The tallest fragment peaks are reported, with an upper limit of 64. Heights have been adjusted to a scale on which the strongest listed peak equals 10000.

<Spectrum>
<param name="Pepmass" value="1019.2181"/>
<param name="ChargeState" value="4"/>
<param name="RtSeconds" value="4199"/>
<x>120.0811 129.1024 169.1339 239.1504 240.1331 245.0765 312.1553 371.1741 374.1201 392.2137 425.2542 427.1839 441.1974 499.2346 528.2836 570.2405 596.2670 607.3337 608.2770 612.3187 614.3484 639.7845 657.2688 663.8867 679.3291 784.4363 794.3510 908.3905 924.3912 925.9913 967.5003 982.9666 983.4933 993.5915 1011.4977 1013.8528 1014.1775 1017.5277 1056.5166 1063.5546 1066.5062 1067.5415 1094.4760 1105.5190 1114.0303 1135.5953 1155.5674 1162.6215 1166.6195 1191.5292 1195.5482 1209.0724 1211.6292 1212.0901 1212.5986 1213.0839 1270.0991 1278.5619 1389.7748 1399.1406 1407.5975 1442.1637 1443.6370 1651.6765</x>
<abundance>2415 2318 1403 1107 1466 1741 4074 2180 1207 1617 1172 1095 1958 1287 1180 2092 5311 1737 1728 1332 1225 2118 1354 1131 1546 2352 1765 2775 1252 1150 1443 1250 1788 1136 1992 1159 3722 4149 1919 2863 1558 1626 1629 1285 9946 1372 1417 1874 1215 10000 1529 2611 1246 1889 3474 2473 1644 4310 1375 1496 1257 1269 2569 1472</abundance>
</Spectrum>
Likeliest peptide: KQPAPYVPTISHPMDTSNFDPVDEESPWNDASEGSTK - probable, 90%
Modifications: none | Calculated monoisotopic mass: 4072.8273 Da | Mass error: +3.9 ppm | Cleavages seen: 13 of 36 | From protein: Serine/threonine-protein kinase LATS2 (LATS2, Q9NRM7) | Residues: 984-1020 | Observed mass: 4072.843 Da
Labelled peaks: 120.0811 = b2-H2O(2+), 129.1024 = y1-H2O, 239.1504 = b2-H2O, 240.1331 = b2-NH3, 245.0765 = int(DE), 312.1553 = int(DPV), 371.1741 = int(SPW), 374.1201 = int(DEE), 392.2137 = y4, 425.2542 = b4, 427.1839 = int(DPVD), 441.1974 = int(PVDE), 528.2836 = int(PAPYV), 570.2405 = int(PVDEE), 596.2670 = y11(2+), 639.7845 = y12(2+), 657.2688 = int(PVDEES), 679.3291 = y7, 784.4363 = b7, 794.3510 = y8, 908.3905 = y9, 924.3912 = y17(2+), 1056.5166 = b19(2+), 1094.4760 = y10, 1105.5190 = b20-NH3(2+), 1114.0303 = b20(2+), 1191.5292 = y11, 1212.0901 = b22(2+), 1212.5986 = b22(2+) 13C, 1278.5619 = y12, 1407.5975 = y13, 1442.1637 = b26(2+), 1651.6765 = y15

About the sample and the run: The sample was obtained from Homo sapiens. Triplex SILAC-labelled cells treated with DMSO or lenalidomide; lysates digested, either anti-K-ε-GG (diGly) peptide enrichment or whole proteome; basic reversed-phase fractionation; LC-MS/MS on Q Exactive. Experimental condition: extract: whole proteome; method: triplex SILAC (light/medium/heavy), basic reversed-phase fractionation, Q Exactive; silac mix: light DMSO, medium lenalidomide 1 uM, heavy lenalidomide 10 uM; fraction: 03. The digesting enzyme was trypsin. MS/MS fragmentation: HCD.